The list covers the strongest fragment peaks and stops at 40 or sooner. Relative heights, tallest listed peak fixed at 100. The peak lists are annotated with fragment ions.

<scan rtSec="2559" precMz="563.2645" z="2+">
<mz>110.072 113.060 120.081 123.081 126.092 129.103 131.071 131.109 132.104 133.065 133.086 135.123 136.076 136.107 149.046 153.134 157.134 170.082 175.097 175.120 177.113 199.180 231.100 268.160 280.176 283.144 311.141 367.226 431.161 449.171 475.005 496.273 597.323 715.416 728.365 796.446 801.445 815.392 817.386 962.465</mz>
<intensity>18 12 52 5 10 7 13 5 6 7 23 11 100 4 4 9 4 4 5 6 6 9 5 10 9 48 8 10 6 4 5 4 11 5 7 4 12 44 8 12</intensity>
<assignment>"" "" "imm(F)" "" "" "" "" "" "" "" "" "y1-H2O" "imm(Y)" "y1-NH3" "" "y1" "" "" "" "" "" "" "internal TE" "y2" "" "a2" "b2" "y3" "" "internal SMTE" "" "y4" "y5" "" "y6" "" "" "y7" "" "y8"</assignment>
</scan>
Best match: YFSMTEVDK[+6.0201]
Estimated probability: 0.99
Modified residues: a heavy SILAC label on K9 | Mass error: -1.0 ppm | Taxon: Mus musculus | Observed mass: 1124.514 Da | Order taken from the database: none

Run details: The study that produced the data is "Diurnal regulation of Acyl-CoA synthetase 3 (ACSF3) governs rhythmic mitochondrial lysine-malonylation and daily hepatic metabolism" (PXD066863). The sample analysed here came from Mus musculus. The study asks how the mitochondrial enzyme ACSF3 drives daily rhythms of protein lysine malonylation and hepatic metabolism. Livers from control shRNA and Acsf3 knockdown mice were collected around the clock, spiked with a common heavy SILAC liver reference, and malonylated peptides were enriched and quantified. Sample conditions: material: liver; genotype: Acsf3 knockdown (sh-Acsf3); time: 21 hour; extract: anti-malonyl-lysine antibody enrichment; spike-in: heavy SILAC liver reference mix. The protease here was trypsin. Instrument: Orbitrap Exploris 480; fragmentation: HCD.